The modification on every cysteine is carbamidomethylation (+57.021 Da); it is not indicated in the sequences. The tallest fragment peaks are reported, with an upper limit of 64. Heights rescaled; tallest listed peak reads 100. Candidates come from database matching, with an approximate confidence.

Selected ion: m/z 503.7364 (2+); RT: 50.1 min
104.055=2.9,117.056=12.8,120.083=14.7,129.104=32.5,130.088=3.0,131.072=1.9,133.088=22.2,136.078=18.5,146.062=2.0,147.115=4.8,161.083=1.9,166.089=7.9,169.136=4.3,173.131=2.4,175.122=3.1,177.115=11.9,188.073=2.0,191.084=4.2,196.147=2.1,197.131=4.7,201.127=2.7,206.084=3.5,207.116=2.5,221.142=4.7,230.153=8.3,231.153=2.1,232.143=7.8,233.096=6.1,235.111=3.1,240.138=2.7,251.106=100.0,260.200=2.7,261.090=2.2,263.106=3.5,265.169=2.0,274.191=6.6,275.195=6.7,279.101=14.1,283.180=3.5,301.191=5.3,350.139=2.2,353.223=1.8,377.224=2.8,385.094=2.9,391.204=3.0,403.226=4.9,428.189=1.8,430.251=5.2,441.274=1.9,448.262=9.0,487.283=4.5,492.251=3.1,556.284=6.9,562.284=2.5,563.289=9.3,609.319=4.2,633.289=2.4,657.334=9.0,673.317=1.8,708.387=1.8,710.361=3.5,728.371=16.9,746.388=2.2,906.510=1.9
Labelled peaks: 166.09 [y1 +F] | 428.19 [y3 +FD] | 556.28 [y4 +K] | 657.33 [y5 +T] | 728.37 [y6 +A] | 279.10 [b2 +DY] | 350.14 [b3 +A] | 263.11 [y2-H2O] | 710.36 [y6-H2O] | 261.09 [b2-H2O] | 251.11 [a2] | 207.12 [int. YA-CO] | 230.15 [int. TK] | 235.11 [int. YA] | 283.18 [int. ATK-H2O] | 301.19 [int. ATK] | 377.22 [int. TKF] | 391.20 [int. KFD] | 448.26 [int. ATKF] | 492.25 [int. TKFD] | 120.08 [immonium F] | 136.08 [immonium Y]
Suggested sequence: DYATKFDF [0.99]
Modified residues: none | Calculated mass: 1005.4444 Da | Error: +13.8 ppm | Explained intensity: 53% | Bonds covered: 5 of 7 | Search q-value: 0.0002 | Species: Carnobacterium divergens | Observed mass: 1005.458 Da

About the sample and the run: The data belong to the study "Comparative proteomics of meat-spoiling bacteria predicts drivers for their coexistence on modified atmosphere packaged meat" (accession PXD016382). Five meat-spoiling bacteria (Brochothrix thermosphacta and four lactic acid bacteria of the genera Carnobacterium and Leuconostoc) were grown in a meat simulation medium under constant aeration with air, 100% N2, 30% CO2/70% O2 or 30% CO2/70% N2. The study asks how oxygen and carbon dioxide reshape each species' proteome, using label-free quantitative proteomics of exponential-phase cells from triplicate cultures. Cleavage enzyme: trypsin. Fragmentation was carried out by HCD, with Q Exactive HF-X as the instrument.